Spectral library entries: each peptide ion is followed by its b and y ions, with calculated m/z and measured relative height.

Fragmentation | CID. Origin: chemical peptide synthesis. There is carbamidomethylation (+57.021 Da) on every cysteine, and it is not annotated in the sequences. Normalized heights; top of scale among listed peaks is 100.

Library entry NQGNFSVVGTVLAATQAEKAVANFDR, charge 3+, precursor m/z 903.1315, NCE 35
> peak_mz: 276.132 rel_int: 1 ann: y4(2+)
> peak_mz: 290.146 rel_int: 1 ann: y2
> peak_mz: 300.130 rel_int: 1 ann: b3
> peak_mz: 361.185 rel_int: 1 ann: y6(2+)
> peak_mz: 414.173 rel_int: 2 ann: b4
> peak_mz: 437.214 rel_int: 1 ann: y3
> peak_mz: 525.272 rel_int: 1 ann: y9(2+)
> peak_mz: 551.257 rel_int: 2 ann: y4
> peak_mz: 561.242 rel_int: 5 ann: b5
> peak_mz: 622.294 rel_int: 2 ann: y5
> peak_mz: 648.274 rel_int: 2 ann: b6
> peak_mz: 675.344 rel_int: 2 ann: y12(2+)
> peak_mz: 710.863 rel_int: 6 ann: y13(2+)
> peak_mz: 721.363 rel_int: 4 ann: y6
> peak_mz: 746.381 rel_int: 10 ann: y14(2+)
> peak_mz: 747.342 rel_int: 6 ann: b7
> peak_mz: 792.400 rel_int: 6 ann: y7
> peak_mz: 802.923 rel_int: 9 ann: y15(2+)
> peak_mz: 846.410 rel_int: 15 ann: b8
> peak_mz: 852.457 rel_int: 8 ann: y16(2+)
> peak_mz: 902.981 rel_int: 1 ann: y17(2+)
> peak_mz: 920.495 rel_int: 2 ann: y8
> peak_mz: 931.492 rel_int: 38 ann: y18(2+)
> peak_mz: 958.497 rel_int: 5 ann: b19(2+)
> peak_mz: 981.026 rel_int: 54 ann: y19(2+)
> peak_mz: 1004.480 rel_int: 2 ann: b10
> peak_mz: 1030.560 rel_int: 26 ann: y20(2+)
> peak_mz: 1049.537 rel_int: 5 ann: y9
> peak_mz: 1074.076 rel_int: 56 ann: y21(2+)
> peak_mz: 1079.069 rel_int: 4 ann: b22(2+)
> peak_mz: 1103.548 rel_int: 4 ann: b11
> peak_mz: 1120.575 rel_int: 4 ann: y10
> peak_mz: 1136.090 rel_int: 3 ann: b23(2+)
> peak_mz: 1147.611 rel_int: 29 ann: y22(2+)
> peak_mz: 1204.632 rel_int: 20 ann: y23(2+)
> peak_mz: 1209.624 rel_int: 2 ann: b24(2+)
> peak_mz: 1216.632 rel_int: 7 ann: b12
> peak_mz: 1233.143 rel_int: 100 ann: y24(2+)
> peak_mz: 1248.633 rel_int: 4 ann: y11
> peak_mz: 1287.669 rel_int: 2 ann: b13
> peak_mz: 1297.172 rel_int: 1 ann: y25(2+)
> peak_mz: 1349.681 rel_int: 2 ann: y12
> peak_mz: 1358.706 rel_int: 1 ann: b14
> peak_mz: 1420.718 rel_int: 1 ann: y13
> peak_mz: 1459.754 rel_int: 1 ann: b15
> peak_mz: 1491.755 rel_int: 1 ann: y14
> peak_mz: 1587.812 rel_int: 1 ann: b16
> peak_mz: 1604.839 rel_int: 1 ann: y15
> peak_mz: 1658.850 rel_int: 1 ann: b17
> peak_mz: 1787.892 rel_int: 1 ann: b18
> peak_mz: 1804.955 rel_int: 1 ann: y17
> peak_mz: 1915.987 rel_int: 1 ann: b19
> peak_mz: 1961.045 rel_int: 1 ann: y19

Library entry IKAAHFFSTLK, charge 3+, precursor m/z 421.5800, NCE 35
> peak_mz: 147.113 rel_int: 3 ann: y1
> peak_mz: 157.115 rel_int: 1 ann: b3(2+)
> peak_mz: 181.126 rel_int: 1 ann: y3(2+)
> peak_mz: 224.642 rel_int: 1 ann: y4(2+)
> peak_mz: 242.186 rel_int: 8 ann: b2
> peak_mz: 260.197 rel_int: 1 ann: y2
> peak_mz: 261.163 rel_int: 8 ann: b5(2+)
> peak_mz: 298.176 rel_int: 1 ann: y5(2+)
> peak_mz: 313.223 rel_int: 1 ann: b3
> peak_mz: 334.698 rel_int: 10 ann: b6(2+)
> peak_mz: 361.245 rel_int: 1 ann: y3
> peak_mz: 371.710 rel_int: 16 ann: y6(2+)
> peak_mz: 384.261 rel_int: 9 ann: b4
> peak_mz: 408.232 rel_int: 8 ann: b7(2+)
> peak_mz: 440.240 rel_int: 18 ann: y7(2+)
> peak_mz: 448.277 rel_int: 8 ann: y4
> peak_mz: 451.748 rel_int: 1 ann: b8(2+)
> peak_mz: 475.758 rel_int: 5 ann: y8(2+)
> peak_mz: 502.272 rel_int: 9 ann: b9(2+)
> peak_mz: 511.277 rel_int: 100 ann: y9(2+)
> peak_mz: 521.319 rel_int: 12 ann: b5
> peak_mz: 558.814 rel_int: 8 ann: b10(2+)
> peak_mz: 575.324 rel_int: 88 ann: y10(2+)
> peak_mz: 595.345 rel_int: 15 ann: y5
> peak_mz: 668.388 rel_int: 1 ann: b6
> peak_mz: 742.413 rel_int: 11 ann: y6
> peak_mz: 815.456 rel_int: 1 ann: b7
> peak_mz: 879.472 rel_int: 1 ann: y7
> peak_mz: 902.488 rel_int: 1 ann: b8
> peak_mz: 950.509 rel_int: 1 ann: y8
> peak_mz: 1003.536 rel_int: 1 ann: b9
> peak_mz: 1021.547 rel_int: 1 ann: y9

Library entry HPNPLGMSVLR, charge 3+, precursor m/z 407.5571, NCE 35
> peak_mz: 175.085 rel_int: 4 ann: b3(2+)
> peak_mz: 175.119 rel_int: 4 ann: y1
> peak_mz: 194.139 rel_int: 2 ann: y3(2+)
> peak_mz: 223.611 rel_int: 11 ann: b4(2+)
> peak_mz: 235.119 rel_int: 5 ann: b2
> peak_mz: 237.655 rel_int: 12 ann: y4(2+)
> peak_mz: 280.153 rel_int: 73 ann: b5(2+)
> peak_mz: 288.203 rel_int: 33 ann: y2
> peak_mz: 303.176 rel_int: 28 ann: y5(2+)
> peak_mz: 308.664 rel_int: 28 ann: b6(2+)
> peak_mz: 331.686 rel_int: 15 ann: y6(2+)
> peak_mz: 349.162 rel_int: 19 ann: b3
> peak_mz: 374.184 rel_int: 27 ann: b7(2+)
> peak_mz: 387.271 rel_int: 27 ann: y3
> peak_mz: 388.228 rel_int: 11 ann: y7(2+)
> peak_mz: 417.700 rel_int: 16 ann: b8(2+)
> peak_mz: 436.755 rel_int: 4 ann: y8(2+)
> peak_mz: 446.215 rel_int: 25 ann: b4
> peak_mz: 467.234 rel_int: 14 ann: b9(2+)
> peak_mz: 474.303 rel_int: 72 ann: y4
> peak_mz: 493.776 rel_int: 3 ann: y9(2+)
> peak_mz: 523.776 rel_int: 9 ann: b10(2+)
> peak_mz: 542.303 rel_int: 2 ann: y10(2+)
> peak_mz: 559.299 rel_int: 28 ann: b5
> peak_mz: 605.344 rel_int: 11 ann: y5
> peak_mz: 616.320 rel_int: 49 ann: b6
> peak_mz: 662.365 rel_int: 100 ann: y6
> peak_mz: 747.361 rel_int: 9 ann: b7
> peak_mz: 775.449 rel_int: 1 ann: y7
> peak_mz: 834.393 rel_int: 1 ann: b8

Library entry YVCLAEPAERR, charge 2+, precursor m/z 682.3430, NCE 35
> peak_mz: 263.139 rel_int: 6 ann: b2
> peak_mz: 314.680 rel_int: 13 ann: y5(2+)
> peak_mz: 331.220 rel_int: 32 ann: y2
> peak_mz: 379.201 rel_int: 1 ann: y6(2+)
> peak_mz: 414.720 rel_int: 3 ann: y7(2+)
> peak_mz: 423.170 rel_int: 29 ann: b3
> peak_mz: 460.263 rel_int: 1 ann: y3
> peak_mz: 471.262 rel_int: 9 ann: y8(2+)
> peak_mz: 531.300 rel_int: 2 ann: y4
> peak_mz: 536.254 rel_int: 7 ann: b4
> peak_mz: 551.277 rel_int: 33 ann: y9(2+)
> peak_mz: 595.287 rel_int: 2 ann: b10(2+)
> peak_mz: 600.811 rel_int: 8 ann: y10(2+)
> peak_mz: 607.291 rel_int: 14 ann: b5
> peak_mz: 628.353 rel_int: 100 ann: y5
> peak_mz: 736.333 rel_int: 23 ann: b6
> peak_mz: 757.395 rel_int: 7 ann: y6
> peak_mz: 828.432 rel_int: 11 ann: y7
> peak_mz: 833.386 rel_int: 2 ann: b7
> peak_mz: 904.423 rel_int: 4 ann: b8
> peak_mz: 941.516 rel_int: 4 ann: y8
> peak_mz: 1033.466 rel_int: 15 ann: b9
> peak_mz: 1101.547 rel_int: 5 ann: y9
> peak_mz: 1189.567 rel_int: 20 ann: b10
> peak_mz: 1200.615 rel_int: 1 ann: y10

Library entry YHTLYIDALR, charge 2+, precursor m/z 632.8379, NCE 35
> peak_mz: 288.203 rel_int: 1 ann: y2
> peak_mz: 301.130 rel_int: 62 ann: b2
> peak_mz: 359.240 rel_int: 11 ann: y3
> peak_mz: 402.177 rel_int: 14 ann: b3
> peak_mz: 474.267 rel_int: 9 ann: y4
> peak_mz: 489.240 rel_int: 1 ann: b8(2+)
> peak_mz: 515.261 rel_int: 6 ann: b4
> peak_mz: 545.782 rel_int: 1 ann: b9(2+)
> peak_mz: 551.306 rel_int: 15 ann: y9(2+)
> peak_mz: 587.351 rel_int: 12 ann: y5
> peak_mz: 678.325 rel_int: 6 ann: b5
> peak_mz: 750.414 rel_int: 25 ann: y6
> peak_mz: 791.409 rel_int: 5 ann: b6
> peak_mz: 863.499 rel_int: 30 ann: y7
> peak_mz: 906.436 rel_int: 8 ann: b7
> peak_mz: 964.546 rel_int: 100 ann: y8
> peak_mz: 977.473 rel_int: 1 ann: b8
> peak_mz: 1090.557 rel_int: 3 ann: b9

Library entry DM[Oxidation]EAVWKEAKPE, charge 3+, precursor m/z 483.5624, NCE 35
> peak_mz: 222.626 rel_int: 1 ann: y4(2+)
> peak_mz: 263.070 rel_int: 44 ann: b2
> peak_mz: 373.208 rel_int: 11 ann: y3
> peak_mz: 392.112 rel_int: 14 ann: b3
> peak_mz: 438.700 rel_int: 6 ann: b7(2+)
> peak_mz: 503.221 rel_int: 8 ann: b8(2+)
> peak_mz: 538.740 rel_int: 3 ann: b9(2+)
> peak_mz: 562.218 rel_int: 24 ann: b5
> peak_mz: 573.288 rel_int: 100 ann: y5
> peak_mz: 602.787 rel_int: 3 ann: b10(2+)
> peak_mz: 651.313 rel_int: 7 ann: b11(2+)
> peak_mz: 667.326 rel_int: 18 ann: y11(2+)
> peak_mz: 701.383 rel_int: 15 ann: y6
> peak_mz: 748.297 rel_int: 19 ann: b6
> peak_mz: 876.392 rel_int: 1 ann: b7
> peak_mz: 887.462 rel_int: 7 ann: y7
> peak_mz: 986.531 rel_int: 1 ann: y8
> peak_mz: 1005.435 rel_int: 1 ann: b8
> peak_mz: 1057.568 rel_int: 1 ann: y9
> peak_mz: 1076.472 rel_int: 2 ann: b9
> peak_mz: 1186.610 rel_int: 1 ann: y10
> peak_mz: 1204.567 rel_int: 1 ann: b10